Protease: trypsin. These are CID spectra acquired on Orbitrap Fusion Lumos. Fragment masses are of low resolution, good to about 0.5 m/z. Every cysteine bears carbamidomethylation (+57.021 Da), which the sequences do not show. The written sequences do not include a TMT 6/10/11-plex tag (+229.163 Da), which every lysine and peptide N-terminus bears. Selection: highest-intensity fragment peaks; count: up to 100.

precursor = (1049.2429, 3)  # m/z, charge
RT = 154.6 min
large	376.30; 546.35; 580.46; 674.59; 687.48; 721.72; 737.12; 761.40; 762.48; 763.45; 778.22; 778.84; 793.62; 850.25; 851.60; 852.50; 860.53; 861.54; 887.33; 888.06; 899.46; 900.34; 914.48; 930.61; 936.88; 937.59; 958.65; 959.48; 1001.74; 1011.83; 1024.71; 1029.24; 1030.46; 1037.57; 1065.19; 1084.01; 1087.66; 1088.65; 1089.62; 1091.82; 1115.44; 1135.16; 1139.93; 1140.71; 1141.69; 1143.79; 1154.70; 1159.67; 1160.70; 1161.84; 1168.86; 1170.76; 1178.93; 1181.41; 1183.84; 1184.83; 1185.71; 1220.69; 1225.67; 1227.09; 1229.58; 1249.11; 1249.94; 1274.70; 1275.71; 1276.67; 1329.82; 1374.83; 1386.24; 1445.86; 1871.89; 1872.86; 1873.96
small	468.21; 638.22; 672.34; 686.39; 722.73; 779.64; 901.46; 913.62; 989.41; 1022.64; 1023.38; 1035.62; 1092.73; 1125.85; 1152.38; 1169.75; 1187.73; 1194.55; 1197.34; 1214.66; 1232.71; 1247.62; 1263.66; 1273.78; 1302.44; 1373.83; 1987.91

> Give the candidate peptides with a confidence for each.
1. YPELQNLPQELFAVDPTTVSQGLK (confident, 99%)

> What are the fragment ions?
376.30 -> y1; 546.35 -> y3; 580.46 -> y9^2; 674.59 -> y4; 687.48 -> y11^2; 761.40 -> y5; 762.48 -> y5 13C; 851.60 -> b12^2; 860.53 -> y6 or b5; 887.33 -> b13^2; 936.88 -> b14^2; 1030.46 -> y17^2; 1084.01 -> b17-H2O^2; 1087.66 -> b7; 1088.65 -> b7 13C; 1143.79 -> y19^2 or b18^2; 1159.67 -> y9; 1160.70 -> y9 13C; 1184.83 -> b8; 1185.71 -> b8 13C; 1274.70 -> y10; 1275.71 -> y10 13C; 1373.83 -> y11; 1871.89 -> b14

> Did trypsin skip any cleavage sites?
Missed sites: 0.

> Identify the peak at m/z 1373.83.
m/z 1373.83 corresponds to y11, i.e. the last 11 residues (VDPTTVSQGLK), charge 1+.